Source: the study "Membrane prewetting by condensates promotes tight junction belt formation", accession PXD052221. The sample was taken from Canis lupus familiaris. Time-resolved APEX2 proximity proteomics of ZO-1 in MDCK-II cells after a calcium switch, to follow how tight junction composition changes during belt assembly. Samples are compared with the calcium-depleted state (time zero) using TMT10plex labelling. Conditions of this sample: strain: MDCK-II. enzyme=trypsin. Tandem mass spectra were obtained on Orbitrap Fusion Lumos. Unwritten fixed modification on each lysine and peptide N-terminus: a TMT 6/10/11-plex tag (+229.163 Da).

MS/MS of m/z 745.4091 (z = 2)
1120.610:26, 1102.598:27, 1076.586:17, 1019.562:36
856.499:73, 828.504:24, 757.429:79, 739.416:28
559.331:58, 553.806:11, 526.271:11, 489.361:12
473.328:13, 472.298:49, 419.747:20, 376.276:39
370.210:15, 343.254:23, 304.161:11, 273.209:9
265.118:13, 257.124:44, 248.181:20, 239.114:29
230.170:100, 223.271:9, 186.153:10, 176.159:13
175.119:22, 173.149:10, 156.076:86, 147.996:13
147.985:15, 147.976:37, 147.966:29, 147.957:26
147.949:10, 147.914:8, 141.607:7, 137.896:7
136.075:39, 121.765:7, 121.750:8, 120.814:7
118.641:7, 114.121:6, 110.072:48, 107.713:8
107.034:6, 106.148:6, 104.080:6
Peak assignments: 110.072: imm. H; 136.075: imm. Y; 156.076: y1+; 230.170: intact tag; 239.114: y2-H2O+; 257.124: y2+; 265.118: internal YT; 343.254: b1+; 370.210: y3+; 472.298: b2+; 559.331: b3+; 739.416: b5-H2O+; 757.429: b5+; 828.504: a6+; 856.499: b6+; 1019.562: b7+; 1102.598: b8-H2O+; 1120.610: b8+
Rank 1: LESPTVYTLTH (99%)
Formula: C65[13C]4H109N14[15N]O21; Calculated mass: 1488.8027 Da; Share of listed intensity explained: 64%; Cleavages seen: 9 of 10; Stretches of unproven order: P4-T5